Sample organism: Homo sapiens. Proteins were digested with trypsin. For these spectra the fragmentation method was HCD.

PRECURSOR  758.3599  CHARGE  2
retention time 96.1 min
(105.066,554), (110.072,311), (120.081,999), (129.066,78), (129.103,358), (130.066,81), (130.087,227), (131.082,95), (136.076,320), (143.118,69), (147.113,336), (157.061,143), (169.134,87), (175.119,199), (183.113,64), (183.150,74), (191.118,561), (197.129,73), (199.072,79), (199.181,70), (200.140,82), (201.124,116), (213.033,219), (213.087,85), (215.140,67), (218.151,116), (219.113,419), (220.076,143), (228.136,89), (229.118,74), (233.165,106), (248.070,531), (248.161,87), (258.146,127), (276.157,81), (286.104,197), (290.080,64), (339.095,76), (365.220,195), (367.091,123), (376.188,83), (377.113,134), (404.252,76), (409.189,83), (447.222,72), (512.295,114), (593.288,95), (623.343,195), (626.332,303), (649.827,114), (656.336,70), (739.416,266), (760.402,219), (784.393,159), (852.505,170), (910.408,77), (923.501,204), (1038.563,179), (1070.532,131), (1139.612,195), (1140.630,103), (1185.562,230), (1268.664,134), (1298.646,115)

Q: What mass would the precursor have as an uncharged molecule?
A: Taking the proton mass 1.00728 off the m/z and then multiplying by 2 gives 1514.705 Da.

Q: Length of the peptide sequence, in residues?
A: 13 amino acid residues.

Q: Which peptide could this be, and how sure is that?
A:
1. SC[Carbamidomethyl]ETDALINFFAK, probability 0.99

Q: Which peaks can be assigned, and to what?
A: 147.11 y1+; 218.15 y2+; 365.22 y3+; 626.33 y5+; 739.42 y6+; 852.51 y7+; 1038.56 y9+; 1139.61 y10+; 1268.66 y11+; 248.07 b2+; 377.11 b3+; 129.10 y1-H2O+; 130.09 y1-NH3+; 200.14 y2-H2O+; 201.12 y2-NH3+; 220.08 a2+; 409.19 int. NFF; 120.08 imm F
Likely co-fragmented peptide: AFLDFYHSFLEK (2+, m/z 758.88): 219.11 b2+; 276.16 y2+; 447.22 b4+; 623.34 y5+; 760.40 y6+; 1070.53 y8+; 1185.56 y9+; 1298.65 y10+